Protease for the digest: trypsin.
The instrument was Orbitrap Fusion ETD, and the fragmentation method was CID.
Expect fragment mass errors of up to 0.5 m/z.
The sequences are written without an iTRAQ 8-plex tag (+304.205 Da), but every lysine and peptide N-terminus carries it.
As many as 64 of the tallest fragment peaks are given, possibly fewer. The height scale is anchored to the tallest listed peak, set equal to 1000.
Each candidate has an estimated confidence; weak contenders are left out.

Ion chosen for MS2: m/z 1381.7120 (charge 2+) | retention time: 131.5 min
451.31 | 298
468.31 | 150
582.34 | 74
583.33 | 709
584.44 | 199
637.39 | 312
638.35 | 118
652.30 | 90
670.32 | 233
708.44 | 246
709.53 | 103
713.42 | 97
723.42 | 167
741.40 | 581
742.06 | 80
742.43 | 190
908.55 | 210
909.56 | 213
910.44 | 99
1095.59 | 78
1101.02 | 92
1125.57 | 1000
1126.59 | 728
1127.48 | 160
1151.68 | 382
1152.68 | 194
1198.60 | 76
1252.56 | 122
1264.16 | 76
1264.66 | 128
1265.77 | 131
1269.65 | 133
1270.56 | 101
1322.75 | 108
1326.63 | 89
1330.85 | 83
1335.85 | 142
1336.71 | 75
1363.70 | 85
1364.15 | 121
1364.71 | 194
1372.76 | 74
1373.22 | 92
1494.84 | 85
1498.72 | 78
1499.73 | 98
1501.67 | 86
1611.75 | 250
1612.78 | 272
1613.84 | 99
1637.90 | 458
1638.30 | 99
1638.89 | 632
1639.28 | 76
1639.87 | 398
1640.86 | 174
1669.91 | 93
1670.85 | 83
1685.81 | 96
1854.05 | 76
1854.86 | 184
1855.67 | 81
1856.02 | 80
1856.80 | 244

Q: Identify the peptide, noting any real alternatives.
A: YDSAPATDGSGTALGWTVAWK
Confidence: near certain
Also possible: none found

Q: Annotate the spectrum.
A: b8+ 1125.57; b8+ isotope 1126.59; b2+ 583.33; b4+ 741.40; y13+ 1637.90; y7+ 1151.68; y2+ 637.39; y1+ 451.31; b14+ isotope 1612.78; b14+ 1611.75; y3+ 708.44; b3+ 670.32; b6+ 909.56; y5+ 908.55; b2+ isotope 584.44; y7+ isotope 1152.68; b16+ 1854.86; b4-H2O+ 723.42; b1+ 468.31; y9+ 1335.85; b10+ 1269.65; y8+ 1264.66; y2+ isotope 638.35; y3+ isotope 709.53; b10+ isotope 1270.56; b6+ isotope 910.44; a4+ 713.42; b3-H2O+ 652.30; b11+ 1326.63; b16+ isotope 1855.67; b13+ 1498.72; y15+ 1854.05; y9+ isotope 1336.71; prec-H2O++ 1372.76

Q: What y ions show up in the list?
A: y1, y2, y3, y5, y7, y8, y9, y13 and y15.

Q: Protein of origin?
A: Streptavidin (P22629, Streptomyces avidinii), residues 84 to 104.

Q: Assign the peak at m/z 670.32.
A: Peak at m/z 670.32, assigned b3+: the first 3 residues (YDS), charge 1+.

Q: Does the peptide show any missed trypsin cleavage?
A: No site was missed.